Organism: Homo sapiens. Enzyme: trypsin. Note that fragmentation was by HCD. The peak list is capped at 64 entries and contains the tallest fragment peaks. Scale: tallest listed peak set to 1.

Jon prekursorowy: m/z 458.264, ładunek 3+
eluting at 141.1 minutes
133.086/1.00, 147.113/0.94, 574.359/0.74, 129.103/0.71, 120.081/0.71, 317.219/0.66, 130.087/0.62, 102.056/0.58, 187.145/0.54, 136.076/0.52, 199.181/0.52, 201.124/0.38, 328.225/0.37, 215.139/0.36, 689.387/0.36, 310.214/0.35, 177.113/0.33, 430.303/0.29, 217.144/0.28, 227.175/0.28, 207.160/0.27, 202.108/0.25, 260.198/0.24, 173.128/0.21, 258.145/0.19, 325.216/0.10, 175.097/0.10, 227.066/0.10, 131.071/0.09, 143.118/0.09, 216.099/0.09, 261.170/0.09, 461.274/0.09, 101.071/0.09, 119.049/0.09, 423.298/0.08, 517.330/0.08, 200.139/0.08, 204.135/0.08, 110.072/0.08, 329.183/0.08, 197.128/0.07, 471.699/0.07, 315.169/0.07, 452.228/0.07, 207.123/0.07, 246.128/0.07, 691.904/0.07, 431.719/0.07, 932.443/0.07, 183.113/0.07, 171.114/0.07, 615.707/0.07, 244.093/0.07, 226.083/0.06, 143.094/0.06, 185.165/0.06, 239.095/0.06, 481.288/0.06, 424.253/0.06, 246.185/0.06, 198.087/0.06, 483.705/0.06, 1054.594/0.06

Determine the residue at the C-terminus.
Lysine, symbol K.

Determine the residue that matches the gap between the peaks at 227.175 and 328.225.
The step is 101.050; threonine (T) has residue mass 101.048 and matches it.

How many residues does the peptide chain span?
Number of residues: 13.

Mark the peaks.
imm. E = 102.056 | y1-H2O = 129.103 | y1-NH3 = 130.087 | y1 = 147.113 | a2 = 199.181 | b2 = 227.175 | internal GSL = 258.145 | y2 = 260.198 | b3-H2O = 310.214 | internal GSLG = 315.169 | y3 = 317.219 | b3 = 328.225 | internal TIN = 329.183 | b4-H2O = 423.298 | y4 = 430.303 | y5 = 517.330 | y6 = 574.359 | y7 = 689.387

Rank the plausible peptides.
ILTINEDGSLGLK [99%]

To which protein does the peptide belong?
Zinc finger protein 148 (ZNF148, Q9UQR1), residues 154 to 166.

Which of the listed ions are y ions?
y1, y2, y3, y4, y5, y6 and y7.